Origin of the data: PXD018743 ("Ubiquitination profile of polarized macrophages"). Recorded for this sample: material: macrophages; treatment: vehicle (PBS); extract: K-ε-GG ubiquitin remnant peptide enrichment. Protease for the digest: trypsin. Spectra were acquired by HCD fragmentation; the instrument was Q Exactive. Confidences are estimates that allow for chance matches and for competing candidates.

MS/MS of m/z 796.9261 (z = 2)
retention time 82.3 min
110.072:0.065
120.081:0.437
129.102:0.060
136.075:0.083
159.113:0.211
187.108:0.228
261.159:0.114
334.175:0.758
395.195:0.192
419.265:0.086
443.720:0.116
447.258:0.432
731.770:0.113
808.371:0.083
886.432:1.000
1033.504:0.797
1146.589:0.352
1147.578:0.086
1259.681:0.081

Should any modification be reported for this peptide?
Yes. Mods: carbamidomethylation on C10.

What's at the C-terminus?
Arginine (R).

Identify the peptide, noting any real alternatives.
SVFLIFPHFC[Carbamidomethyl]LGR 99%

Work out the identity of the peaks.
  395.195 y6^2
  886.432 y7
  443.720 y7^2
  1033.504 y8
  1146.589 y9
  1259.681 y10
  187.108 b2
  334.175 b3
  447.258 b4
  159.113 a2
  419.265 a4
  261.159 FL internal
  110.072 imm(H)
  120.081 imm(F)